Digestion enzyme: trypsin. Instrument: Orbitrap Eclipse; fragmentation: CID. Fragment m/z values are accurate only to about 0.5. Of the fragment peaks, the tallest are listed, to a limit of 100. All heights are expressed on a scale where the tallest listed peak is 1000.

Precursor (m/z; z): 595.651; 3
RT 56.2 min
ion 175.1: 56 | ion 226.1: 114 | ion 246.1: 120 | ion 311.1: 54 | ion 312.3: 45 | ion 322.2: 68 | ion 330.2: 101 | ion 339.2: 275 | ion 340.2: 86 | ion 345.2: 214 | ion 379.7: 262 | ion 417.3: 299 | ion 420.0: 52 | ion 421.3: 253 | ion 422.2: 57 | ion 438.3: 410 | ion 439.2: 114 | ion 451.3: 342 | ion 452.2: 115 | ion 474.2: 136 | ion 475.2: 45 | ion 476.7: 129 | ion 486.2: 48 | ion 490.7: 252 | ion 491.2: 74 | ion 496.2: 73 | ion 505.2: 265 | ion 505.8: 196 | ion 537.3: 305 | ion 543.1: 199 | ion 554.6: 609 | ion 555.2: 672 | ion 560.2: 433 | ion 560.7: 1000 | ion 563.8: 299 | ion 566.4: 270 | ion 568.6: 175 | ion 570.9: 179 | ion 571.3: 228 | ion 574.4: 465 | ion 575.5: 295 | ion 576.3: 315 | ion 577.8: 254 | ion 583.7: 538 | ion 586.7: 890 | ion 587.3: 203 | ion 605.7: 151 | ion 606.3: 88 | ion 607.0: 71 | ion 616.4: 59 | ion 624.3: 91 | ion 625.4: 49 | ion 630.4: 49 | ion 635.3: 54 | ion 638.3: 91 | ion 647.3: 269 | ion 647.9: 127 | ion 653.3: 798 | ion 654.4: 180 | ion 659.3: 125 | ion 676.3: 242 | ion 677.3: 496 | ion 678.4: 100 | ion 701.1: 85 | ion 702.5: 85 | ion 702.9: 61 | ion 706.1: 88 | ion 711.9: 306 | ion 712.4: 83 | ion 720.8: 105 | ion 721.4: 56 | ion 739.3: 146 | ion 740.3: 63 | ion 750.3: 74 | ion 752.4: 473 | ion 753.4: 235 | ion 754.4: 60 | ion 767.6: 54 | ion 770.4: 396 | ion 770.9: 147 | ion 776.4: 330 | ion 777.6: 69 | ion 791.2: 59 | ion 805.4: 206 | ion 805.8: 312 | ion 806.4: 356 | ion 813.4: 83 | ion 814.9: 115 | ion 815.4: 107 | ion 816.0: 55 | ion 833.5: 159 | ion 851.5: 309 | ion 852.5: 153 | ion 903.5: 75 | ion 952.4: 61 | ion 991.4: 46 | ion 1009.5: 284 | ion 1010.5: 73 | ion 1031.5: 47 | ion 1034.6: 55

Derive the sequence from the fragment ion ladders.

The precursor ion (m/z 595.651, charge 3+) has a neutral mass of 1783.931 Da.

Starting from water plus a proton (19.018), the y series reads from the C-terminus:
y1 175.1: +156.1 = R
y2 246.1: +71.0 = A
y3 345.2: +99.1 = V
y4 474.2: +129.0 = E
y6 676.3: +202.1 = a gap (could be A + M, or D + S, or T + T, in either order)
y7 805.4: +129.1 = E
y8 952.4: +147.0 = a gap consistent with F, or M(+15.99)
y9 1009.5: +57.1 = G
Going from the last y ion to the whole peptide (MH+): 775.4 = a gap of unknown composition

b series (read from the N-terminus; start 1.007, a proton):
b? 576.3: +575.3 = a gap (could be D + R, after taking off the terminal +304.21, in either order)
b? 677.3: +101.0 = T
b? 776.4: +99.1 = V
b? 833.5: +57.1 = G

Sequence with mass gaps: [gap 575.3]TVG[gap 147.0]E[gap 202.1]EVAR.

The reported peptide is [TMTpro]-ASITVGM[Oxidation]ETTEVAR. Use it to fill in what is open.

575.3: [TMTpro]-ASI, 575.360 by calculation
147.0: M[Oxidation], 147.035 by calculation
202.1: TT, 202.095 by calculation
Total: 1783.931 Da calculated, 1783.931 Da from the precursor.

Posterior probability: 0.99
Matched peaks:
175.1,y1
246.1,y2
345.2,y3
474.2,y4
475.2,y4 isotope
476.7,y8^2+
490.7,b7^2+
496.2,y9-18^2+
505.2,y9^2+
554.6,y10^2+
576.3,b3
606.3,b9^2+
647.3,b10-18^2+
659.3,b4-18 or y6-17
676.3,y6
677.3,b4
678.4,b4 isotope
711.9,b11-18^2+
720.8,b11^2+
770.4,b12^2+
776.4,b5
805.4,y7
806.4,b13^2+
833.5,b6
952.4,y8
1009.5,y9
1010.5,y9 isotope